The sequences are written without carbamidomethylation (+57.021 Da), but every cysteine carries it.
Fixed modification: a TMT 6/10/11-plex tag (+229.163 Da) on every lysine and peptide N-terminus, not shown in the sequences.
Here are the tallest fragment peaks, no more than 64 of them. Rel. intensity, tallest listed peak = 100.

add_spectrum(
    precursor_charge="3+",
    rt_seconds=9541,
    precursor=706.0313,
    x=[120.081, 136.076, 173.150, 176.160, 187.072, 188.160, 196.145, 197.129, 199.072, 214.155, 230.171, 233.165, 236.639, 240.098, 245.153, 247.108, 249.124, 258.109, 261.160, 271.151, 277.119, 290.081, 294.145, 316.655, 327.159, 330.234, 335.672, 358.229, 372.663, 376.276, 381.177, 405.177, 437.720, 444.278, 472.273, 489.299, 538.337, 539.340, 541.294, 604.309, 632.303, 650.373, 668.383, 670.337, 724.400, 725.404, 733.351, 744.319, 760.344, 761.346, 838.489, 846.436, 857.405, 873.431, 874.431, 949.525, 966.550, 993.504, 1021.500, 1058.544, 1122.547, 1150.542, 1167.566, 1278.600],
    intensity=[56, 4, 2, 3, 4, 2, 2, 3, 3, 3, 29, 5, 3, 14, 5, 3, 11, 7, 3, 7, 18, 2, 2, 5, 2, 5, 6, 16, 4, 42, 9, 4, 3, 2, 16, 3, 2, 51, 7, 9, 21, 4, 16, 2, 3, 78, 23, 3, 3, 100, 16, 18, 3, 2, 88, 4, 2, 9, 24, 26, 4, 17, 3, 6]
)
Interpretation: QNCELFEQLGEYK (firm, 99%)
Modifications: only the fixed ones | Molecular formula: C88[13C]8H148N20[15N]2O29S | Calculated monoisotopic mass: 2115.0712 Da | Precursor mass error: +0.4 ppm | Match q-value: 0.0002 | Protein match: Albumin (ALB, P02768) | Location: 414-426 | Precursor neutral mass: 2115.072 Da
Ion assignments: imm F at 120.081, imm Y at 136.076, int(GE) at 187.072, tag ion at 230.171, int(LF-CO) at 233.165, int(EQ-H2O) at 240.098, int(FE-CO) at 249.124, int(EQ) at 258.109, int(LF) at 261.160, int(FE) at 277.119, int(CE) at 290.081, a1 at 330.234, b1 at 358.229, y1 at 376.276, int(FEQ) at 405.177, a2 at 444.278, b2 at 472.273, y2 at 539.340, a3 at 604.309, b3 at 632.303, y3-H2O at 650.373, y3 at 668.383, y4 at 725.404, a4 at 733.351, b4-NH3 at 744.319, b4 at 761.346, y5 at 838.489, a5 at 846.436, b5-NH3 at 857.405, b5 at 874.431, y6-NH3 at 949.525, y6 at 966.550, a6 at 993.504, b6 at 1021.500, precursor^2+ at 1058.544, a7 at 1122.547, b7 at 1150.542, b8 at 1278.600

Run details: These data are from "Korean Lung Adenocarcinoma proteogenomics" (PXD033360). The biological material was derived from Homo sapiens. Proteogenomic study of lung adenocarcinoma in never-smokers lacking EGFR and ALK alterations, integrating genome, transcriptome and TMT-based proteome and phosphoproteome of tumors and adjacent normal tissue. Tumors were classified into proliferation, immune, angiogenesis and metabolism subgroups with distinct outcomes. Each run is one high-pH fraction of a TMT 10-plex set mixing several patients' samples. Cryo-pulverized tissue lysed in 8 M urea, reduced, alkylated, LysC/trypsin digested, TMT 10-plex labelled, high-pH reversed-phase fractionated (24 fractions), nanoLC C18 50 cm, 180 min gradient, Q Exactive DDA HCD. Recorded for this sample: material: lung tissue; clinical group: never-smoker lung adenocarcinoma without EGFR or ALK alteration; extract: tryptic peptides, high-pH reversed-phase fraction, global proteome; fraction: 10. Enzyme: trypsin. Fragmentation was carried out by HCD, with Q Exactive as the instrument.